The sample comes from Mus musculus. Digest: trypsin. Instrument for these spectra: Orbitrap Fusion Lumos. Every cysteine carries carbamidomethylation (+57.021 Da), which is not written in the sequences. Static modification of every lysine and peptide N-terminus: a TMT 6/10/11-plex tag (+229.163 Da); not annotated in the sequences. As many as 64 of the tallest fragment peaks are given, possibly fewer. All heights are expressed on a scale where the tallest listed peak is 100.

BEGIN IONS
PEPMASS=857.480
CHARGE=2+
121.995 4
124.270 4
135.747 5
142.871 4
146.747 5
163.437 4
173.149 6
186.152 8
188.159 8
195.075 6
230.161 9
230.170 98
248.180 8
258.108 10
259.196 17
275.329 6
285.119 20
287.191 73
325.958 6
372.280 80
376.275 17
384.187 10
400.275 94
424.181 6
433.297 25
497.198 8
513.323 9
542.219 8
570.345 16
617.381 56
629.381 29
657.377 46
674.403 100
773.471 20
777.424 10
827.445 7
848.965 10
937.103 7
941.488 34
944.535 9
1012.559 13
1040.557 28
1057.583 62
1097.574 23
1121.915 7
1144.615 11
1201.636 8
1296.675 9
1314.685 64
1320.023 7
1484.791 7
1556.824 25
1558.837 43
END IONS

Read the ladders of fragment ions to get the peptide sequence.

Since the precursor at m/z 857.480 has charge 2+, its neutral mass is 1712.945 Da.

y ions read from the C-terminal end; the starting point is water plus a proton (19.018):
y1 376.275: +357.257 = K(+229.16)
y2 433.297: +57.022 = G
y4 617.381: +184.084 = maybe P + S; order not shown
y5 674.403: +57.022 = G
y6 773.471: +99.068 = V
y8 944.535: +171.064 = maybe G + N; order not shown
y9 1057.583: +113.048 = P(+15.99)
y10 1144.615: +87.032 = S
y11 1201.636: +57.021 = G
y12 1314.685: +113.049 = P(+15.99)
Subtract the last y ion from the whole peptide (MH+): 399.27 = maybe A + V, or G + L/I, after taking off the terminal +229.16; order not shown

The b ladder begins at 1.007 (a proton) and is read from the N-terminus:
b1 287.191: +286.184 = G with the terminal +229.16
b2 400.275: +113.084 = L/I
b3 513.323: +113.048 = P(+15.99)
b4 570.345: +57.022 = G
b5 657.377: +87.032 = S
b(n) 827.445: +170.068 = a stretch of undetermined residues
b(n) 941.488: +114.043 = N
b(n) 1040.557: +99.069 = V
b(n) 1097.574: +57.017 = G

From b 827.445, y 944.535 and the neutral mass: 57.02 = G

These steps get as far as GLP(+15.99)GSP(+15.99)GNVG<gap 184.084>GK, leaving the gaps open. L = Leu or Ile.

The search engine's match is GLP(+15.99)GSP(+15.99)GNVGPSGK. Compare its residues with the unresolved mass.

PS weighs 184.085, for the gap of 184.084.
Total: 1712.946 Da calculated, 1712.945 Da from the precursor.

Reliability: fairly high
Assignments:
m/z 230.170: intact tag
m/z 258.108: int(P(+15.99)GS)
m/z 259.196: a(1)
m/z 285.119: int(P(+15.99)GN)
m/z 287.191: b(1)
m/z 372.280: a(2)
m/z 376.275: y(1)
m/z 384.187: int(P(+15.99)GNV)
m/z 400.275: b(2)
m/z 433.297: y(2)
m/z 513.323: b(3)
m/z 542.219: int(P(+15.99)GSP(+15.99)GN)
m/z 570.345: b(4)
m/z 617.381: y(4)
m/z 629.381: a(5)
m/z 657.377: b(5)
m/z 674.403: y(5)
m/z 773.471: y(6)
m/z 827.445: b(7)
m/z 848.965: parent-NH3++
m/z 941.488: b(8)
m/z 944.535: y(8)
m/z 1012.559: a(9)
m/z 1040.557: b(9)
m/z 1057.583: y(9)
m/z 1097.574: b(10)
m/z 1144.615: y(10)
m/z 1201.636: y(11)
m/z 1296.675: y(12)-H2O
m/z 1314.685: y(12)